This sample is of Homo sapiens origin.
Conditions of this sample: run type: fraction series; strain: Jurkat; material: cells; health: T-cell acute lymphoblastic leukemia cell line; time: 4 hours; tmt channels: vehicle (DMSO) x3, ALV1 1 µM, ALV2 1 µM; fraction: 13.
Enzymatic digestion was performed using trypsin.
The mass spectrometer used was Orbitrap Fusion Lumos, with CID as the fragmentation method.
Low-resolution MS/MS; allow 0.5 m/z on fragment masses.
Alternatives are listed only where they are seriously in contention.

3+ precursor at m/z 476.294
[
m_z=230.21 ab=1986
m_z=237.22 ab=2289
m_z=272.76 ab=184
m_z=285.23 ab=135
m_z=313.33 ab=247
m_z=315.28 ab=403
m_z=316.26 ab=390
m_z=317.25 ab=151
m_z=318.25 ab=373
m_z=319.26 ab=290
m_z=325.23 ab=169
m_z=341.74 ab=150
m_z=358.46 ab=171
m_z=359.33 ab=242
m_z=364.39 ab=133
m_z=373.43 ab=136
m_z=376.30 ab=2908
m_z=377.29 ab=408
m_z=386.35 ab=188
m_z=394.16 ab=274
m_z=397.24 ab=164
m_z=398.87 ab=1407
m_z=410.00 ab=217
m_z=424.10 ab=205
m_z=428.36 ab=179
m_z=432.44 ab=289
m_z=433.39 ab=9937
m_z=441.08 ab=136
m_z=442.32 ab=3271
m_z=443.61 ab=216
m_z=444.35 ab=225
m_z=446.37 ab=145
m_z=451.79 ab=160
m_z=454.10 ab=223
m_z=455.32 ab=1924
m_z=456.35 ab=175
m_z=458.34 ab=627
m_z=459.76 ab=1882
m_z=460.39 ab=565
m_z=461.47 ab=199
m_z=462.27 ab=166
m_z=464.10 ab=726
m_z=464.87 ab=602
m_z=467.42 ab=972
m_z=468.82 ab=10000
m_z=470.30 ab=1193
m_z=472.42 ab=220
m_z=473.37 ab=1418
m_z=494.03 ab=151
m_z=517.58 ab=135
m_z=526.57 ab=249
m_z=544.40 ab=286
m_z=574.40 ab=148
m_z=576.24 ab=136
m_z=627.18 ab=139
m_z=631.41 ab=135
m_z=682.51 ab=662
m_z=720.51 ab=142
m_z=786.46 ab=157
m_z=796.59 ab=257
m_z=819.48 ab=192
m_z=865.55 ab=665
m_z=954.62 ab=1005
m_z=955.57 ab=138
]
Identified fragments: 468.82 (b7-H2O 2+), 433.39 (b6-H2O 2+), 442.32 (b6 2+), 376.30 (y1), 237.22 (y2 2+), 455.32 (y2-H2O), 473.37 (y2), 398.87 (b5 2+), 954.62 (b7), 865.55 (b6-H2O), 682.51 (b4), 377.29 (y1 M+1), 544.40 (y3), 796.59 (b5), 444.35 (a2), 472.42 (b2), 456.35 (y2-H2O M+1)
Proposed peptide: [+229.1629]-EIPLNSAPK[+229.1629]
Chance of being right: 0.99
Mods: a TMT 6/10/11-plex tag on the N-terminus and a TMT 6/10/11-plex tag on K9; Monoisotopic mass: 1425.8597 Da; Matched intensity: 70%; Backbone bonds with an ion: 6 of 8; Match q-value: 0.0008; From protein: Protein SYS1 homolog (SYS1, Q8N2H4); Position in protein: 145-153; Taxon: Homo sapiens; Order not shown by the fragments: E1-I2, P3-L4